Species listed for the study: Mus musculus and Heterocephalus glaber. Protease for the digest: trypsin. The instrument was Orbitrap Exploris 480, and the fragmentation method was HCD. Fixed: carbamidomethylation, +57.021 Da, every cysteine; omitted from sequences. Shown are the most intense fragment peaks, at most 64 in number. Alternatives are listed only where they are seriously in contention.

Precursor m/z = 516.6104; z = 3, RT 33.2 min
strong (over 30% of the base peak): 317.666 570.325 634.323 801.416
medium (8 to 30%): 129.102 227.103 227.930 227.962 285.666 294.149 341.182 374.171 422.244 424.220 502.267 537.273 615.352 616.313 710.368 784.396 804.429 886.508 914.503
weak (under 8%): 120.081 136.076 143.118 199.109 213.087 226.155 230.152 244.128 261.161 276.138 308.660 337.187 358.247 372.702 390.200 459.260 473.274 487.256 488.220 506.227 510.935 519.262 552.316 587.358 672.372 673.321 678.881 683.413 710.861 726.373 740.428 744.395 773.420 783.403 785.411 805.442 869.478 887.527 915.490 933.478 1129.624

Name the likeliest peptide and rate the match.
1. KPEFLEGLPDKM(+15.99)K [99%]

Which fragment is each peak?
120.08 is imm F | 129.10 is y1-H2O | 199.11 is internal PE-CO | 213.09 is internal PD | 226.16 is b2 | 227.10 is internal PE | 230.15 is y2-CH4SO | 244.13 is internal DK | 261.16 is internal FL | 276.14 is y2-H2O | 285.67 is y5-CH4SO++ | 294.15 is y2 | 308.66 is y5-H2O++ | 317.67 is y5++ | 337.19 is b3-H2O | 341.18 is internal PDK | 358.25 is y3-CH4SO | 372.70 is b6++ | 374.17 is internal PEF | 390.20 is internal EFL | 422.24 is y3 | 473.27 is y4-CH4SO | 487.26 is internal PEFL | 488.22 is internal PDKM(+15.99) | 502.27 is b4 | 510.94 is p-NH3+++ | 519.26 is y4-H2O | 537.27 is y4 | 570.33 is y5-CH4SO | 587.36 is a5 | 615.35 is b5 | 616.31 is y5-H2O | 634.32 is y5 | 673.32 is internal PEFLEG | 683.41 is y6-CH4SO | 710.37 is y12++ | 740.43 is y7-CH4SO | 744.40 is b6 | 773.42 is a7 | 783.40 is b7-H2O | 784.40 is b7-NH3 | 801.42 is b7 | 804.43 is y7 | 869.48 is y8-CH4SO | 886.51 is a8 | 914.50 is b8 | 933.48 is y8 | 1129.62 is y10-CH4SO

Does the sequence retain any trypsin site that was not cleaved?
It contains 1, located after K11.

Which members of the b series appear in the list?
b2, b4, b5, b6, b7 and b8.

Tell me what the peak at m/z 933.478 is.
The ion at m/z 933.478 is y8, corresponding to the last 8 residues (EGLPDKMK), charge 1+.